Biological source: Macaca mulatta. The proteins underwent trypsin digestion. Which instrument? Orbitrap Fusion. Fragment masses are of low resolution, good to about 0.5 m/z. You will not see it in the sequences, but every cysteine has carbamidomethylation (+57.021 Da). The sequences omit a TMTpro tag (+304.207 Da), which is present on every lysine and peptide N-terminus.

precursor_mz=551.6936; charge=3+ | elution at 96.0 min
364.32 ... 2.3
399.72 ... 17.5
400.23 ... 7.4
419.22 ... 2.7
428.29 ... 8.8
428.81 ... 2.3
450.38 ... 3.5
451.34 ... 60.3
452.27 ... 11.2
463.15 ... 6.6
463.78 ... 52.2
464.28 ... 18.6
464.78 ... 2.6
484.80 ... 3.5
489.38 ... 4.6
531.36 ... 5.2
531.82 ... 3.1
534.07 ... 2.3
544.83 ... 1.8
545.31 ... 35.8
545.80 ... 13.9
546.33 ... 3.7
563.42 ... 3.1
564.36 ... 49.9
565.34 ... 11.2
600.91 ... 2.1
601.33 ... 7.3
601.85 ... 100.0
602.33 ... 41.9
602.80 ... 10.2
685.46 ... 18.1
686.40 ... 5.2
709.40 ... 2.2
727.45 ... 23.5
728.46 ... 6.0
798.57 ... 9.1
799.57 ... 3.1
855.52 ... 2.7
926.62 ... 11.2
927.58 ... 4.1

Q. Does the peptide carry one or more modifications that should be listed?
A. No modification to report.

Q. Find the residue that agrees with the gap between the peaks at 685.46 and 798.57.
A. The step is 113.11; leucine or isoleucine (L/I) has residue mass 113.08 and matches it.

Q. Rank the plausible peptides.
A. AIPVIQYLK
Posterior probability: 99%
Alternatives: none close

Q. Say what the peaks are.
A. y1 451.34 | y2 564.36 | y3 727.45 | y3++ 364.32 | y4 855.52 | y4++ 428.29 | y5++ 484.80 | b2 489.38 | b4 685.46 | b5 798.57 | b5++ 399.72 | b6 926.62 | b6++ 463.78 | b7++ 545.31 | b8++ 601.85 | y1 iso1 452.27 | y2 iso1 565.34 | b4 iso1 686.40 | y3 iso1 728.46 | b5 iso1 799.57 | b6 iso1 927.58

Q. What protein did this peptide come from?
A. Afamin (AFM, A0A5F7ZHW4), residues 206 to 214 (other genes whose proteins hold it: 1).